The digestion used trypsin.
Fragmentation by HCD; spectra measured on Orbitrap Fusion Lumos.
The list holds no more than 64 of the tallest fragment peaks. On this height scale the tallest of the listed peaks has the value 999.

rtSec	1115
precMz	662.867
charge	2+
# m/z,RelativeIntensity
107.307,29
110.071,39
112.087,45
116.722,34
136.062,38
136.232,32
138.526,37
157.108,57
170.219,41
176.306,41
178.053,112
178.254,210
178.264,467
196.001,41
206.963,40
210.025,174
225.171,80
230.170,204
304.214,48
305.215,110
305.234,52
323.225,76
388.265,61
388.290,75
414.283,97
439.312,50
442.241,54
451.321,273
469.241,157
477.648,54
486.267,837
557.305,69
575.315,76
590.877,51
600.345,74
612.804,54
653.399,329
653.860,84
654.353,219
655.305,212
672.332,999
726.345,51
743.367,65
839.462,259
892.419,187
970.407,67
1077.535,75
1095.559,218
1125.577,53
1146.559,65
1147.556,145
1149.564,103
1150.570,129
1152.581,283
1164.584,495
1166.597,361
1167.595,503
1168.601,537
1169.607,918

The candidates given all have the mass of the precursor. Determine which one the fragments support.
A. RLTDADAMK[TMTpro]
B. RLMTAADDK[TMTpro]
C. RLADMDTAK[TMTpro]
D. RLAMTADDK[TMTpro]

Option A: RLTDADAMK[TMTpro].

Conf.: 99%
Peak labels:
112.087 → imm R-NH3
305.215 → cleaved tag
451.321 → y1
469.241 → b4-NH3
486.267 → b4
557.305 → b5
653.399 → y3
653.860 → prec-H2O^2+
654.353 → prec-NH3^2+
655.305 → b6-NH3
672.332 → b6
726.345 → b7-NH3
743.367 → b7
839.462 → y5